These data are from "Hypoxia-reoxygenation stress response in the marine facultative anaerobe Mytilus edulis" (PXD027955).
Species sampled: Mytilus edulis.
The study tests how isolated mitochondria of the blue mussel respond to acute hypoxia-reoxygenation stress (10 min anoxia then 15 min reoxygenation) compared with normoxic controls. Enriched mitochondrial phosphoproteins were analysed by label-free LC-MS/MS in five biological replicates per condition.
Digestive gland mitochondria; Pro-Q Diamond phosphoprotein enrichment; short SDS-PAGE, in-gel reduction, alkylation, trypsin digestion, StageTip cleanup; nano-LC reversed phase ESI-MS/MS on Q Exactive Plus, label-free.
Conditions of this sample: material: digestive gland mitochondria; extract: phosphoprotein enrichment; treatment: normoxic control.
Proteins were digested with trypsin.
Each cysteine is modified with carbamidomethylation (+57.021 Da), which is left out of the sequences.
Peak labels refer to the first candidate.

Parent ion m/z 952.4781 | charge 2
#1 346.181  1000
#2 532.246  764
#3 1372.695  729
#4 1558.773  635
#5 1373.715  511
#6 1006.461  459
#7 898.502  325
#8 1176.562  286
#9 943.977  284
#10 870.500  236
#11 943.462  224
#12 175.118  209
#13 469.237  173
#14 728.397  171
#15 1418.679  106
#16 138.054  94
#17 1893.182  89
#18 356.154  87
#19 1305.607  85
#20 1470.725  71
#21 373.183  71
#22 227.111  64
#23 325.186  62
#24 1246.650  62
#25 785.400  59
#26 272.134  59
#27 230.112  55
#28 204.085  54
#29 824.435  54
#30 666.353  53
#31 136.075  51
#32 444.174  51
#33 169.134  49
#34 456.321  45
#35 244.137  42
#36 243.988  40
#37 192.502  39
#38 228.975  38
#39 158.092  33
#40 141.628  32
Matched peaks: {"y1 +R": 175.118, "y3 +GN": 346.181, "y5 +AD": 532.246, "y9": 1006.461, "y11 +GI": 1176.562, "y12 +E": 1305.607, "y13 +L": 1418.679, "b2 +SR": 244.137, "b3 +E": 373.183, "b6 +LLE": 728.397, "b7 +G": 785.400, "b8 +I": 898.502, "b12": 1372.695, "b14 +AD": 1558.773, "y1-NH3": 158.092, "y2-NH3": 272.134, "b2-NH3": 227.111, "b3-NH3": 356.154, "b4-NH3": 469.237, "a8": 870.500, "parent-H2O++": 943.462, "parent-NH3++": 943.977, "imm. Y": 136.075}
Best candidate: SRELLEGIPVYDADGNR 99%
Modified residues: none
Calculated monoisotopic mass: 1902.9436 Da
Mass error: -1.0 ppm
Matched intensity: 81%
Backbone bonds with an ion: 10 of 16
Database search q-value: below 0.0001
Organism: Mytilus edulis